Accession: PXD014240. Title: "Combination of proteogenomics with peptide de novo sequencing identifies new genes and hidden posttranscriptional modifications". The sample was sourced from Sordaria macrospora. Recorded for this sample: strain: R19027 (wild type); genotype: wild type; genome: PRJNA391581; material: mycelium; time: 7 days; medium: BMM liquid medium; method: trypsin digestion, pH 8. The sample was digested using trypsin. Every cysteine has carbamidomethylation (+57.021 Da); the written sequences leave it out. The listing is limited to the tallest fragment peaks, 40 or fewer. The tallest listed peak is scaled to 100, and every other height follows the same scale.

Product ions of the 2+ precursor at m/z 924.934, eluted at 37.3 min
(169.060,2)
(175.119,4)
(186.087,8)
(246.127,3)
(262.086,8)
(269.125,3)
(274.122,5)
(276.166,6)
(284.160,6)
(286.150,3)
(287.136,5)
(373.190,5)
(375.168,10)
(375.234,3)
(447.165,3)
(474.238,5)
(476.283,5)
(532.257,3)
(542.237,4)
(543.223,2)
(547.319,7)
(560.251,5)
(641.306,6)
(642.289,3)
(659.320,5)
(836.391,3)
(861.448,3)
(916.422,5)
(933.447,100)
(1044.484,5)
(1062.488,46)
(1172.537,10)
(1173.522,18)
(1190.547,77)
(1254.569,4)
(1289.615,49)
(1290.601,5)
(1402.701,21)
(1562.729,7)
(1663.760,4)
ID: GQTCLVQEPCEATVTR [confident]
Mods: only the fixed ones
Calculated monoisotopic mass: 1847.8506 Da
Intensity explained: 91%
Bond coverage: 13 of 15
Source protein: FAD dependent oxidoreductase domain-containing protein (SMACR_02862, A0A8S8ZS38)
Measured neutral mass: 1847.853 Da
Stretches of unproven order: G1-Q2, C10-E11
Peak assignments:
(169.060,2) [b2-17]
(175.119,4) [y1]
(186.087,8) [b2]
(246.127,3) [int(CL-28)]
(262.086,8) [int(TC)]
(269.125,3) [b3-18]
(274.122,5) [int(CL)]
(276.166,6) [y2]
(284.160,6) [?]
(286.150,3) [?]
(287.136,5) [b3]
(373.190,5) [int(CLV)]
(375.168,10) [int(TCL)]
(375.234,3) [y3]
(447.165,3) [b4]
(474.238,5) [int(TCLV)]
(476.283,5) [y4]
(532.257,3) [a5]
(542.237,4) [b5-18]
(543.223,2) [b5-17]
(547.319,7) [y5]
(560.251,5) [b5]
(641.306,6) [b6-18]
(642.289,3) [b6-17]
(659.320,5) [b6]
(836.391,3) [y7]
(861.448,3) [?]
(916.422,5) [b8]
(933.447,100) [y8]
(1044.484,5) [y9-18]
(1062.488,46) [y9]
(1172.537,10) [y10-18]
(1173.522,18) [?]
(1190.547,77) [y10]
(1254.569,4) [?]
(1289.615,49) [y11]
(1290.601,5) [?]
(1402.701,21) [y12]
(1562.729,7) [y13]
(1663.760,4) [?]